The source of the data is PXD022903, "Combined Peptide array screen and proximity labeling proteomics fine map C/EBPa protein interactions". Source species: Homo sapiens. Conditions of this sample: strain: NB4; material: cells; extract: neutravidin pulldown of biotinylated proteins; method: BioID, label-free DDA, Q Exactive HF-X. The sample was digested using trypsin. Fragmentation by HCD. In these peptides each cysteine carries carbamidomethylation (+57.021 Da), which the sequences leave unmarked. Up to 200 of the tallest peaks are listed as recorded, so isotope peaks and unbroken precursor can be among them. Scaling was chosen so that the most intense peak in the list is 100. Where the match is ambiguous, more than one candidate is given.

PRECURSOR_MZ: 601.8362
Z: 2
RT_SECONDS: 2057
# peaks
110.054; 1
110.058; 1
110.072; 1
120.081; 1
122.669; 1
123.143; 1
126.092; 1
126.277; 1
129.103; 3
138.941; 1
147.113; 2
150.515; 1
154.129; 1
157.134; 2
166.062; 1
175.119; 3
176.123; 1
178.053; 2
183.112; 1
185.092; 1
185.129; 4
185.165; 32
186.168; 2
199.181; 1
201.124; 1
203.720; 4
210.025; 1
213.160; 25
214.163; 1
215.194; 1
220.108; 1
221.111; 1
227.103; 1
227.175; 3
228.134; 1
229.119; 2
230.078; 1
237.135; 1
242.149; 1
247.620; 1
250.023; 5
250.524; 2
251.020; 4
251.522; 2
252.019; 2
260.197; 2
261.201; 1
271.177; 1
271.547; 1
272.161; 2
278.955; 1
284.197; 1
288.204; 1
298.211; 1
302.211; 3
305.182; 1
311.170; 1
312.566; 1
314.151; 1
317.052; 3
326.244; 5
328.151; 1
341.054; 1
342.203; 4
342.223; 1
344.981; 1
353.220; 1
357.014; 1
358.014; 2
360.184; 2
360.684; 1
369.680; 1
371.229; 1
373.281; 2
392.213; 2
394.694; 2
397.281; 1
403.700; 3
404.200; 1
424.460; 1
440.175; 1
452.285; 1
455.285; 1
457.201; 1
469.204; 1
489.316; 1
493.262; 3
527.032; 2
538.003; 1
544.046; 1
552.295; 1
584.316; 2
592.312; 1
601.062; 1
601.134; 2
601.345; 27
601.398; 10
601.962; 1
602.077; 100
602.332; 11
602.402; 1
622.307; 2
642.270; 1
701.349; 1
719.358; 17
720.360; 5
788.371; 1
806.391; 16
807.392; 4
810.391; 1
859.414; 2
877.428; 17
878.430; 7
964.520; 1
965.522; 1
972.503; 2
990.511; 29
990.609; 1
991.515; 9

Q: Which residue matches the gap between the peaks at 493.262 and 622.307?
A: For a gap of 129.045, the match is glutamate (E), with residue mass 129.043.

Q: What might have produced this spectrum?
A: VILASPETSSAK [secure, 99%]

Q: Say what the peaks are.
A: 129.103 = y1-H2O; 147.113 = y1; 157.134 = int. LA-CO; 185.092 = int. SP; 185.129 = int. LA; 185.165 = a2; 186.168 = a2 isotope; 199.181 = int. IL-CO; 201.124 = y2-NH3; 213.160 = b2; 214.163 = b2 isotope; 227.103 = int. PE; 227.175 = int. IL; 272.161 = int. LAS; 298.211 = int. ILA; 305.182 = y3; 326.244 = b3; 328.151 = int. PET; 360.184 = y7++; 360.684 = y7++ isotope; 392.213 = y4; 394.694 = y8-H2O++; 397.281 = b4; 403.700 = y8++; 404.200 = y8++ isotope; 493.262 = y5; 622.307 = y6; 701.349 = y7-H2O; 719.358 = y7; 720.360 = y7 isotope; 806.391 = y8; 807.392 = y8 isotope; 859.414 = y9-H2O; 877.428 = y9; 878.430 = y9 isotope; 972.503 = y10-H2O; 990.511 = y10; 991.515 = y10 isotope

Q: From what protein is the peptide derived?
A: Nuclear receptor subfamily 2 group C member 2 (NR2C2, P49116), residues 64 to 75.

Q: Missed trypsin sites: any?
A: Missed cleavages: none.

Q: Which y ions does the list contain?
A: y1, y3, y4, y5, y6, y7, y8, y9 and y10.